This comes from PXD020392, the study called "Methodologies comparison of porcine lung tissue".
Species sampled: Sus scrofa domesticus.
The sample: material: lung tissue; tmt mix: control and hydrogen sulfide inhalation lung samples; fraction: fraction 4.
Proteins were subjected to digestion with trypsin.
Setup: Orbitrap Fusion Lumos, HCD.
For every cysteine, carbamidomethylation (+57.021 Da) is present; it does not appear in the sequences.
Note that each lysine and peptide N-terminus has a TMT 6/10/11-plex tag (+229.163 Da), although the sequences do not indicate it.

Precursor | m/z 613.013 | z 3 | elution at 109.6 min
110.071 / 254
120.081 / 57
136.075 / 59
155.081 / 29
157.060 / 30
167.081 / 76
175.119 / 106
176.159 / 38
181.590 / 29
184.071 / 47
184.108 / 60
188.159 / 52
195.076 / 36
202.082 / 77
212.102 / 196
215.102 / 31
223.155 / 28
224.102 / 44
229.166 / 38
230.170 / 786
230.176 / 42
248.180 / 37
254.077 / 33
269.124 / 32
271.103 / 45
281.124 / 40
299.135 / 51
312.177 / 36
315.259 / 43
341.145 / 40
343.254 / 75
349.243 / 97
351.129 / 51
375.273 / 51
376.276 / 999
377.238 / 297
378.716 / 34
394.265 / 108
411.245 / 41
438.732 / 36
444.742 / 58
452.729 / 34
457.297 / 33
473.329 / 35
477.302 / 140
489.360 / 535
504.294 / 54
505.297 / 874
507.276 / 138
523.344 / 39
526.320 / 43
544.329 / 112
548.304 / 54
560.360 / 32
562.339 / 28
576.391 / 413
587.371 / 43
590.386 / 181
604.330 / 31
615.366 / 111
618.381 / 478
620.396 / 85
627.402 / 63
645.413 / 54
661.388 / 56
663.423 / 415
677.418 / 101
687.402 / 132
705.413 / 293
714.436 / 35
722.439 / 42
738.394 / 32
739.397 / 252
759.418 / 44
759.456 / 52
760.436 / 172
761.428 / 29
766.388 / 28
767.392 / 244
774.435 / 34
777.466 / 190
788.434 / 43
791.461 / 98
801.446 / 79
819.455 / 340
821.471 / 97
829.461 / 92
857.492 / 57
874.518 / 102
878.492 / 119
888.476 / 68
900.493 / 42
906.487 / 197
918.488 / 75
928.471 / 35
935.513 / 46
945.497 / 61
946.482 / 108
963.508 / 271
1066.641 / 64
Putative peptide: FQLSNSGPNSSLK [0.99]
Intensity explained: 69% | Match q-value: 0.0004
Assigned peaks: 376.28 (y1), 489.36 (y2), 576.39 (y3), 663.42 (y4), 777.47 (y5), 874.52 (y6), 377.24 (b1), 505.30 (b2), 618.38 (b3), 705.41 (b4), 819.46 (b5), 906.49 (b6), 963.51 (b7), 645.41 (y4-H2O), 759.46 (y5-H2O), 760.44 (y5-NH3), 857.49 (y6-NH3), 687.40 (b4-H2O), 801.45 (b5-H2O), 888.48 (b6-H2O), 945.50 (b7-H2O), 946.48 (b7-NH3), 349.24 (a1), 477.30 (a2), 590.39 (a3), 677.42 (a4), 791.46 (a5), 878.49 (a6), 935.51 (a7), 155.08 (GP internal), 184.07 (SN-H2O internal), 184.11 (PN-CO internal), 202.08 (SN internal), 212.10 (PN internal), 269.12 (GPN internal), 281.12 (PNS-H2O internal), 299.14 (PNS internal), 120.08 (F immonium), 230.17 (intact tag)